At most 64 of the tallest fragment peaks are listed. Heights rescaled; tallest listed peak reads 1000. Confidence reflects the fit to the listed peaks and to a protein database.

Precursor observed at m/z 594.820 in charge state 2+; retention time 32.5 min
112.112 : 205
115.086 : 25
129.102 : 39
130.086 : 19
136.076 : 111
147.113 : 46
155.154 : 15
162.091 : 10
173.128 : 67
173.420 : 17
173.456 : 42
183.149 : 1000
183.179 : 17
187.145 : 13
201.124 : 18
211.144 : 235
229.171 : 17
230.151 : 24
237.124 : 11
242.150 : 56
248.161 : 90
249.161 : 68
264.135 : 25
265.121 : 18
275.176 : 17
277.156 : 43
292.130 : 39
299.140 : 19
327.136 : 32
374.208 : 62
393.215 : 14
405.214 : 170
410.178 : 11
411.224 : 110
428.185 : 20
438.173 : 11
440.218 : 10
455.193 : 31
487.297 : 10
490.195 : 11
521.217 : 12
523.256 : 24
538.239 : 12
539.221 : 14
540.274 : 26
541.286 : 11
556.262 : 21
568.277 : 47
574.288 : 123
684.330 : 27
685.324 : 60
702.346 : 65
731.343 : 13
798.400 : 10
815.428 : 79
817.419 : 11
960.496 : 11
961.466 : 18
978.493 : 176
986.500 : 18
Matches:
#1 [+26.0157]-AIYLQYYTK (0.85)
#2 other (0.15)
Modified residues: an acetaldehyde adduct on the N-terminus
Calculated monoisotopic mass: 1187.6227 Da
Explained intensity: 80%
Cleavages seen: 7 of 8
Organism: Fusobacterium nucleatum
Fragment assignments: a2 183.149 | b2 211.144 | y7 978.493 | int(YLQ) 405.214 | y4 574.288 | Y immonium 136.076 | y3 411.224 | y2 248.161 | y6 815.428 | int(IY-CO) 249.161 | y5 702.346 | b3 374.208 | y5-NH3 685.324 | int(LQ) 242.150 | int(YLQY) 568.277 | y1 147.113 | int(IY) 277.156 | y1-H2O 129.102 | int(QY) 292.130 | int(YY) 327.136 | int(QYY) 455.193 | y5-H2O 684.330 | int(QY-CO) 264.135 | y2-H2O 230.151 | int(YYT) 428.185 | y1-NH3 130.086 | int(YY-CO) 299.140 | y7-NH3 961.466 | y3-H2O 393.215 | y6-NH3 798.400 | b4 487.297

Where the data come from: The sample was obtained from Fusobacterium nucleatum subsp. nucleatum ATCC 23726. Conditions of this sample: strain: ATCC 23726. The sample was digested using trypsin. Instrument: Orbitrap Fusion, HCD.